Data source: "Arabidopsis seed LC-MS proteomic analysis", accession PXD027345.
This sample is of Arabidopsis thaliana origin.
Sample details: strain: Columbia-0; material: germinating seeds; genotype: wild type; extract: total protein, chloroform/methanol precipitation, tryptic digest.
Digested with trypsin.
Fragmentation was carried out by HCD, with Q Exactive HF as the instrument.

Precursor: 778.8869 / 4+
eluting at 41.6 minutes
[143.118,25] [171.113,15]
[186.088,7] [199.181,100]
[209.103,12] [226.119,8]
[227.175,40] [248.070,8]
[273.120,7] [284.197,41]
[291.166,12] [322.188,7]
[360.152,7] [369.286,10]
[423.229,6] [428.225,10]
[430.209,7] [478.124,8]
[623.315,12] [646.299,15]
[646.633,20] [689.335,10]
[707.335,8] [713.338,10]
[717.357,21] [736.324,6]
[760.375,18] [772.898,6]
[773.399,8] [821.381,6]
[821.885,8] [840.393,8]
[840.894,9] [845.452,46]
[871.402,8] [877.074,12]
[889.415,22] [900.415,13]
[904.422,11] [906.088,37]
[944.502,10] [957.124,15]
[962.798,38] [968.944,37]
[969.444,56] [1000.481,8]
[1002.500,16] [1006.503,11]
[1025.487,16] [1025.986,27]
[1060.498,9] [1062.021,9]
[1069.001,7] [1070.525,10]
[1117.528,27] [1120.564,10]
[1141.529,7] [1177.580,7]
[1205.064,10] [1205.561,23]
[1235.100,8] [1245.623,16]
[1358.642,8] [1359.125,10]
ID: LLGLSC(+57.02)DDVQSHKDWIKDIEAFNHGSK
Confidence in the match: 99%
Close rivals: none found
Molecular formula: C136H210N38O44S
Calculated monoisotopic mass: 3111.5084 Da
Mass error: +3.2 ppm
Bond coverage: 18 of 26
Order not fixed by the main ion series: D8-V9, S11-D14, W15-I16, F22-N23, G25-K27
Fragment annotation: a2 (199.181); b3 (284.197); b2 (227.175); y23+++ (906.088); y10 (1117.528); int. LG-CO (143.118); y8 (889.415); y7 (760.375); y11 (1245.623); y9 (1002.500); int. LG (171.113); y3 (291.166); y11++ (623.315); y22+++ (877.074); y17++ (1006.503); y18++ (1070.525); y6 (689.335); y4 (428.225); y18-NH3++ (1062.021); int. SC(+57.02) (248.070); y21++ (1235.100); y26+++ (1000.481); int. SC(+57.02)DD (478.124); y8-H2O (871.402); y13++ 13C (773.399); int. KDW (430.209); y20++ (1177.580); y13++ (772.898)